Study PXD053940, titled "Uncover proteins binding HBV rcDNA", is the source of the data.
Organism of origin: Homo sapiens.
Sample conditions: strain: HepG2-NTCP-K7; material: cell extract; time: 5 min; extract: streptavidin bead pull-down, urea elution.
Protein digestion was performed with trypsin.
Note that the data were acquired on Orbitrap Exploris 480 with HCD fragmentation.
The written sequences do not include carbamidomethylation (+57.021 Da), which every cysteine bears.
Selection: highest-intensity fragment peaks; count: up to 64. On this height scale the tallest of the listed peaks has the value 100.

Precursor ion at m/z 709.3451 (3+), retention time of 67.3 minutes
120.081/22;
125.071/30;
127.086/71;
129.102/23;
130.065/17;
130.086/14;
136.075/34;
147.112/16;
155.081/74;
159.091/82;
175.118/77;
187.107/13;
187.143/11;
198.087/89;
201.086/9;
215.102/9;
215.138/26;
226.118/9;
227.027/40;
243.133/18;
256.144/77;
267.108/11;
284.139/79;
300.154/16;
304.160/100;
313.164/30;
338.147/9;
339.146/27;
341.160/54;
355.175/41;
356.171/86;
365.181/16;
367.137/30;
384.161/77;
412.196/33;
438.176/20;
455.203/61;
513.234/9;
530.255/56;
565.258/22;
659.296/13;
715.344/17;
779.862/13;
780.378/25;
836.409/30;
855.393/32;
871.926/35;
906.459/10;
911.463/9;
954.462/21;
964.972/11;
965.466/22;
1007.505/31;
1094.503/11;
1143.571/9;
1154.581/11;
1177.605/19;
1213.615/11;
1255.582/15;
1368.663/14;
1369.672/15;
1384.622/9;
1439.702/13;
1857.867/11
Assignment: (carb)-GPWALEEESLVGREPEER, high
Modified residues: carbamylation on the N-terminus
Elemental formula: C91H140N26O33
Monoisotopic mass: 2125.0076 Da
Explained intensity: 56%
Bonds covered: 9 of 17
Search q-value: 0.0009
Protein: Ladinin-1 (LAD1, O00515)
Taxon: Homo sapiens
Order not shown by the fragments: G1-P2, E7-R13, P15-E16
Assigned peaks: [(304.160, "y2+"), (198.087, "b2+"), (356.171, "a3+"), (159.091, "imm(W)"), (284.139, "int. PW"), (384.161, "b3+"), (175.118, "y1+"), (256.144, "int. PW-CO"), (455.203, "b4+"), (530.255, "y4+"), (355.175, "int. PWA"), (871.926, "y15++"), (855.393, "y7-NH3+"), (836.409, "y14++"), (215.138, "int. LE-CO"), (965.466, "y16++ M+1"), (954.462, "y8-NH3+"), (243.133, "int. LE"), (715.344, "y12++"), (779.862, "y13++"), (659.296, "y5+"), (1154.581, "y10-NH3+"), (964.972, "y16++"), (513.234, "y4-NH3+")]